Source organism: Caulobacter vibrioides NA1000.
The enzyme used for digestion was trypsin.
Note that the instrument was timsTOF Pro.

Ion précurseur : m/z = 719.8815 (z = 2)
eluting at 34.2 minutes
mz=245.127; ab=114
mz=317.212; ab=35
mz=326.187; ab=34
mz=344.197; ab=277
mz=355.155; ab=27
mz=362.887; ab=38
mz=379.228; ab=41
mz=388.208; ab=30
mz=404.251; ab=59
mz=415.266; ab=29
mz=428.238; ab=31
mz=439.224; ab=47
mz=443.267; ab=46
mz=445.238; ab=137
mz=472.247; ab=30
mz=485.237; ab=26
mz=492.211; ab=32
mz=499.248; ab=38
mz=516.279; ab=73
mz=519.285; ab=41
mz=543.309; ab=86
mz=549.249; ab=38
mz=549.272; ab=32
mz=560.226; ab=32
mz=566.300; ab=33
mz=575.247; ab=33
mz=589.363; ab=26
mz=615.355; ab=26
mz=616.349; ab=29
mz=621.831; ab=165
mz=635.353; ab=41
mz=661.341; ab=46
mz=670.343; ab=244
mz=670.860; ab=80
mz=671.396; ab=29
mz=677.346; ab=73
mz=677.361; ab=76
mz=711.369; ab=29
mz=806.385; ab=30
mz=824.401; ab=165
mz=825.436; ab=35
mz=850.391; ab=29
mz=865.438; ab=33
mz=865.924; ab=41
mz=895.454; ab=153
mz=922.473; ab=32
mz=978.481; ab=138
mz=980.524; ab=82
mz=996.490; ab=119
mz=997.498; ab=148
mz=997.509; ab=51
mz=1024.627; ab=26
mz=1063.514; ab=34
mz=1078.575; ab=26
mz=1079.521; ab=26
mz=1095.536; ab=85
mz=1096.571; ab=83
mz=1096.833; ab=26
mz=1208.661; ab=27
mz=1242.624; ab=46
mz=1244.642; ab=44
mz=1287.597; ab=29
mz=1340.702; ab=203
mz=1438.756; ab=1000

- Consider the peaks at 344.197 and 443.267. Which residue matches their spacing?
  Spacing 99.070 -> valine (V), residue mass 99.068.

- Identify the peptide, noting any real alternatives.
  VPFVTAFGTDKEK
Reliability: 0.99
Could also be: -

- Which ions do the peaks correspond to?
  404.251: y3, 519.285: y4, 677.346: y6, 824.401: y7, 895.454: y8, 996.490: y9, 1242.624: y11, 621.831: y11 2+, 670.343: y12 2+, 344.197: b3, 443.267: b4, 615.355: b6, 439.224: y8-H2O 2+, 978.481: y9-H2O, 661.341: y12-H2O 2+, 326.187: b3-H2O, 711.369: prec-NH3 2+, 1438.756: prec, 516.279: internal PFVTA, 997.498: y9 iso1